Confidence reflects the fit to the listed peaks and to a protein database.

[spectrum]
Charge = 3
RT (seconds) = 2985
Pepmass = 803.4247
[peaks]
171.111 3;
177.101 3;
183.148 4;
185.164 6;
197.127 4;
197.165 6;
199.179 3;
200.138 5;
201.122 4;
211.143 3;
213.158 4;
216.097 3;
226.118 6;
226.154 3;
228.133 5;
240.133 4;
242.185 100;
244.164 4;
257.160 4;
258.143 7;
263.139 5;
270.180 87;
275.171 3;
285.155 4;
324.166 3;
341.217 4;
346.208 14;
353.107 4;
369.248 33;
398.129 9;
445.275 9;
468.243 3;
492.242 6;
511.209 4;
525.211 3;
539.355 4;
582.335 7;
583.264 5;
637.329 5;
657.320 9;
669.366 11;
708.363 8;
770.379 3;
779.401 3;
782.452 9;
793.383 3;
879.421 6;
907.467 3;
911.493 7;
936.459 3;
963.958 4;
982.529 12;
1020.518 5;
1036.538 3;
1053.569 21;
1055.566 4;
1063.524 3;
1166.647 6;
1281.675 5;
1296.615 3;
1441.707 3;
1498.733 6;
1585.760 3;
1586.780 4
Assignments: a2 242.185, b2 270.180, b3 369.248, y10 1053.569, y3 346.208, y9 982.529, y6 669.366, y4 445.275, y7 782.452, y8 911.493, y5 582.335, y2-17 258.143, LV-28 internal 185.164, y11 1166.647, y14 1498.733, y12 1281.675, GLG internal 228.133, y20^2 1020.518, LV internal 213.158, b5 539.355, LGN internal 285.155, y2-18 257.160, LS internal 201.122, IGLG internal 341.217, y10-17 1036.538, y13 1441.707, IG internal 171.111, y2 275.171, y15^2 793.383, y15 1585.760, SHV internal 324.166
Proposed sequence: [Carbamidomethyl]-VLVIGLGNSGC[Carbamidomethyl]DIAAELSHVAQK, likely
Measured neutral mass: 2407.252 Da

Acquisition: Proteins were cut into peptides with trypsin. Fragmentation | HCD.